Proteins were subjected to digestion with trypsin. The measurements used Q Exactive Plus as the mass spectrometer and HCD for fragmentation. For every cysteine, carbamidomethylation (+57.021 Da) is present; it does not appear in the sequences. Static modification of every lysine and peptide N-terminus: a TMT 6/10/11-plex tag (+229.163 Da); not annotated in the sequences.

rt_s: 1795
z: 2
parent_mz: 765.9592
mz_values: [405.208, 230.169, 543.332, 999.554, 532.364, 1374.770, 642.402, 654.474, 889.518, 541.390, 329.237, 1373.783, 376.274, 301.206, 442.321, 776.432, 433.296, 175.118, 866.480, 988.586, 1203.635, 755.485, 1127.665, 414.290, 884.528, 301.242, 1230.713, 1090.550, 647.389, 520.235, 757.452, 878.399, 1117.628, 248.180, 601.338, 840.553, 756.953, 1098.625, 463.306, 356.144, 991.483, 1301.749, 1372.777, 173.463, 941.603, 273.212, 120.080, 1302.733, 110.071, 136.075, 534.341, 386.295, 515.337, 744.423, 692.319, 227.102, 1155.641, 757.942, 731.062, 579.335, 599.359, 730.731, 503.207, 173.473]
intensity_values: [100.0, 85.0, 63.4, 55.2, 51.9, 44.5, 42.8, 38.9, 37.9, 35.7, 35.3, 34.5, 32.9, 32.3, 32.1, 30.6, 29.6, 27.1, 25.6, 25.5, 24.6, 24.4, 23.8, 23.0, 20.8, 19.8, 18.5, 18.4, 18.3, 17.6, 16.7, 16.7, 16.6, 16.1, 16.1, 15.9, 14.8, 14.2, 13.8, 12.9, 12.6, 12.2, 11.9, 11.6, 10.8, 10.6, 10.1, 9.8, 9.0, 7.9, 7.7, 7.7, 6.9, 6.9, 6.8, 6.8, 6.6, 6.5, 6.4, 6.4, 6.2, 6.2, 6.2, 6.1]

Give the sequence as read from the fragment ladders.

The precursor at m/z 765.9592 with charge 2+ has a neutral mass of 1529.904 Da.

y ions, from the C-terminus, starting at water plus a proton (19.018):
y1 376.274: +357.256 = K(+229.16)
y2 433.296: +57.022 = G
y3 532.364: +99.068 = V
y4 647.389: +115.025 = D
y5 776.432: +129.043 = E
y6 889.518: +113.086 = L/I
y7 988.586: +99.068 = V
y8 1117.628: +129.042 = E
y9 1230.713: +113.085 = L/I
Final y -> MH+: 300.20 = A with the terminal +229.16

Starting from a proton (1.007), the b series reads from the N-terminus:
b1 301.206: +300.199 = A with the terminal +229.16
b2 414.290: +113.084 = L/I
b3 543.332: +129.042 = E
b4 642.402: +99.070 = V
b5 755.485: +113.083 = L/I
b6 884.528: +129.043 = E
b7 999.554: +115.026 = D
b8 1098.625: +99.071 = V
b9 1155.641: +57.016 = G
End of the b ladder to MH+ - H2O: 357.26 = K(+229.16)

The matched peptide reads ALEVLEDVGK and has a calculated mass of 1529.907 Da. These steps cannot tell L from I.

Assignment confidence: almost certain
Fragment assignments: 230.169 -> cleaved tag, 273.212 -> a1+, 301.206 -> b1+, 376.274 -> y1+, 386.295 -> a2+, 414.290 -> b2+, 433.296 -> y2+, 515.337 -> a3+, 532.364 -> y3+, 543.332 -> b3+, 642.402 -> b4+, 647.389 -> y4+, 755.485 -> b5+, 756.953 -> p-H2O++, 757.452 -> p-NH3++, 776.432 -> y5+, 884.528 -> b6+, 889.518 -> y6+, 988.586 -> y7+, 999.554 -> b7+, 1098.625 -> b8+, 1117.628 -> y8+, 1155.641 -> b9+, 1230.713 -> y9+
Probable co-eluting peptide: VIVLWTANTER (2+, m/z 765.94): 175.118 -> y1+, 405.208 -> y3+, 442.321 -> b2+, 541.390 -> b3+, 654.474 -> b4+, 840.553 -> b5+, 941.603 -> b6+